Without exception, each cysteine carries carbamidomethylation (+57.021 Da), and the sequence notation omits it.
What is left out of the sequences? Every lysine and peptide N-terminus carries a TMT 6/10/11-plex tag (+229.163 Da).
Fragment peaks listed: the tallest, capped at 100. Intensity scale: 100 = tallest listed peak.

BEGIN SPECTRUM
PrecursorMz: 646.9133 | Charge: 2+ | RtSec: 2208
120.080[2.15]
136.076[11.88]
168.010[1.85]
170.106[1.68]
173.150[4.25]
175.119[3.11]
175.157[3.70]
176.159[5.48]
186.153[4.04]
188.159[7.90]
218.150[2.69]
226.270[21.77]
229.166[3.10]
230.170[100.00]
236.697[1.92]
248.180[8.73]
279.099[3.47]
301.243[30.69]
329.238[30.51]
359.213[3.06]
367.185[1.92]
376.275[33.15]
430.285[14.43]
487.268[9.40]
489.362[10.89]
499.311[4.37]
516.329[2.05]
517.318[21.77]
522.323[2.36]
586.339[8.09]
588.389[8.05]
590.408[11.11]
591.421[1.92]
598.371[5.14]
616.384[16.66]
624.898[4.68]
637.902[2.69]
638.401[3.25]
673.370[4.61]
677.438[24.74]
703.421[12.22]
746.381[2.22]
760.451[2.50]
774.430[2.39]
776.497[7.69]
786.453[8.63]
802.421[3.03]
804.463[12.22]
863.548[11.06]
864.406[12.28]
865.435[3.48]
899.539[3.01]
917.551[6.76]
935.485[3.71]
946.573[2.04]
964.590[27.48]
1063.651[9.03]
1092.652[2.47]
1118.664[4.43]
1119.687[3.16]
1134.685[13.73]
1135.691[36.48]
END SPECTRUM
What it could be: {"VTSVSTLK": "99%"}
Modifications: only the fixed ones | Formula: C52[13C]8H107N11[15N]2O17 | Monoisotopic mass: 1291.8117 Da | Precursor error: +0.3 ppm | Protein's organism: Homo sapiens | Neutral mass: 1291.812 Da | Order not shown by the fragments: none
Fragment assignments: 230.170 is tag ion | 301.243 is a1 | 329.238 is b1 | 376.275 is y1 | 430.285 is b2 | 489.362 is y2 | 499.311 is b3-H2O | 517.318 is b3 | 588.389 is a4 | 590.408 is y3 | 598.371 is b4-H2O | 616.384 is b4 | 637.902 is precursor-H2O²⁺ | 638.401 is precursor-NH3²⁺ | 677.438 is y4 | 703.421 is b5 | 776.497 is y5 | 786.453 is b6-H2O | 804.463 is b6 | 863.548 is y6 | 899.539 is b7-H2O | 917.551 is b7 | 946.573 is y7-H2O | 964.590 is y7

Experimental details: Taxonomy: Homo sapiens. The sample: strain: SaOS-2; material: osteosarcoma cells; tmt mix: MST4 overexpression and empty vector control, three replicates each. The digestion used trypsin. Acquisition: HCD on Orbitrap Fusion.